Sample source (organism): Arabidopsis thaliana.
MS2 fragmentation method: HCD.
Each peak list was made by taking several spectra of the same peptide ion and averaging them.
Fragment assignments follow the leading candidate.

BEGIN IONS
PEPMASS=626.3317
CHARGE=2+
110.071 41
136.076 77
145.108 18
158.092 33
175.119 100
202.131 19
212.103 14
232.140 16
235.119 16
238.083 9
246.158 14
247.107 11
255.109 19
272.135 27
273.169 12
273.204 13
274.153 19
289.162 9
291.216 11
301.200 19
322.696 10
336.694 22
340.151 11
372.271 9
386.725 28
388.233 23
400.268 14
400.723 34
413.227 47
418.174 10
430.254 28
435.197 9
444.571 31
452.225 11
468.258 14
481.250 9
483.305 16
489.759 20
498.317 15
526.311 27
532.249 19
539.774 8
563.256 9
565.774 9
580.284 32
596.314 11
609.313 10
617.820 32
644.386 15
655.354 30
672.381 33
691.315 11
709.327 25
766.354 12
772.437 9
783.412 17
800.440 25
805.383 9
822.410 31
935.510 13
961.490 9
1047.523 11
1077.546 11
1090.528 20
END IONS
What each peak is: {"imm. Y": 136.076, "intact tag": 145.108, "y1-NH3": 158.092, "y1": 175.119, "a1": 246.158, "y2-NH3": 272.135, "b1": 274.153, "y2": 289.162, "b4^2": 336.694, "b5^2": 400.723, "b2-NH3": 413.227, "b2": 430.254, "y3-NH3": 435.197, "y3": 452.225, "y7-NH3^2": 481.250, "y7^2": 489.759, "b3-NH3": 526.311, "y4-NH3": 563.256, "y4": 580.284, "precursor-NH3^2": 617.820, "a4": 644.386, "b4-NH3": 655.354, "b4": 672.381, "y5-H2O": 691.315, "y5": 709.327, "a5": 772.437, "b5-NH3": 783.412, "b5": 800.440, "y6-NH3": 805.383, "y6": 822.410, "y7-NH3": 961.490, "b7": 1077.546}
Rank 1: (itraq4)-ERIEQYNR
Est. probability: 99%
Modifications: an iTRAQ 4-plex tag on the N-terminus; Monoisotopic mass: 1250.6489 Da; Share of listed intensity explained: 62%; From protein: ATP synthase subunit alpha, chloroplastic (atpA, P56757); Residues the ladder does not order: none